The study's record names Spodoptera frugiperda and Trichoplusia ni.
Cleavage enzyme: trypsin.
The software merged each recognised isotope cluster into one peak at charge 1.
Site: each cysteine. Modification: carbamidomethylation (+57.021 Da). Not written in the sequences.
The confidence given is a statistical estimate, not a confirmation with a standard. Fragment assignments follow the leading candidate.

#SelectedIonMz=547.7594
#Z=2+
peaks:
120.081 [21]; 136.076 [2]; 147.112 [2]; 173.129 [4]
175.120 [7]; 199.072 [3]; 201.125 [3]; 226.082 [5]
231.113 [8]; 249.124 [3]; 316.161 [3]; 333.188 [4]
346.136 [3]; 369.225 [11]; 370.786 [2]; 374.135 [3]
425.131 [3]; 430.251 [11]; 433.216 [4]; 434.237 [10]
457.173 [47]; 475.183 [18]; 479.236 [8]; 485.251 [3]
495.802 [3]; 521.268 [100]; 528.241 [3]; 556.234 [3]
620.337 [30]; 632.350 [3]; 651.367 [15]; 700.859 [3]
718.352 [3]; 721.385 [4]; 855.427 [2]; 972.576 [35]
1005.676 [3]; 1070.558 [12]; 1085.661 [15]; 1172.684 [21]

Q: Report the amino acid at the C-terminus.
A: R, arginine.

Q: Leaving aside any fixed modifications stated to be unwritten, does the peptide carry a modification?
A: Yes, report cyclisation to pyroglutamate on the N-terminus.

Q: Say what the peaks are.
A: y5 521.27 | b4-H2O 457.17 | y6 620.34 | immonium F 120.08 | b4 475.18 | y4 434.24 | internal FT-H2O 231.11 | y1 175.12 | internal TV-CO 173.13 | y7 721.39 | y3 333.19 | b3 374.14 | internal TV 201.13 | internal FT 249.12 | a2 199.07 | y3-NH3 316.16 | a3 346.14

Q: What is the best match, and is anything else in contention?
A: [Gln->pyro-Glu]-QDFTVSTTGR
Chance of being right: 99%

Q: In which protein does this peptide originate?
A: Protein arginine N-methyltransferase (LOC113498157, A0A7E5VZY1, Trichoplusia ni), residues 288 to 297.

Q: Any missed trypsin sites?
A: There are none.